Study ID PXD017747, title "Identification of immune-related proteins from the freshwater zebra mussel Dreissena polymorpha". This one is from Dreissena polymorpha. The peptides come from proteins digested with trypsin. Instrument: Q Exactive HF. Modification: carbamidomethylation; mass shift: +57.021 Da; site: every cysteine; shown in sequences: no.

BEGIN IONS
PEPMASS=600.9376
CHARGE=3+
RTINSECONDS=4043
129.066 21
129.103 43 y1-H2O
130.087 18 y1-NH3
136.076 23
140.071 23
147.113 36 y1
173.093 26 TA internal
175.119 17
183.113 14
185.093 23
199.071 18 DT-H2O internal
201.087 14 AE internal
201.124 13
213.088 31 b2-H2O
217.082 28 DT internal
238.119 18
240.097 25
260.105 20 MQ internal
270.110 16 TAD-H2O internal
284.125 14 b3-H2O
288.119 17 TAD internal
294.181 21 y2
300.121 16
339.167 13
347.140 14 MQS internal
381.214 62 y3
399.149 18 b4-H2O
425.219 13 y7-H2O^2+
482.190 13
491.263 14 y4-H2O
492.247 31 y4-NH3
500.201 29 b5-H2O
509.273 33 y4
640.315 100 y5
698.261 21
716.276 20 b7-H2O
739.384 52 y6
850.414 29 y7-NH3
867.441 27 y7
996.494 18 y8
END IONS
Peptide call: ETADTDTAEQVMQSFK [99%]
PTMs: none | Formula: C74H117N19O31S | Monoisotopic mass: 1799.7884 Da | Backbone bonds with an ion: 8 of 15 | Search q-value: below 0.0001 | From protein: F-actin cross-linking protein (DPMN_090261, A0A9D4KXE1) | Location: 817-832 | Measured neutral mass: 1799.791 Da | Order not shown by the fragments: E1-A8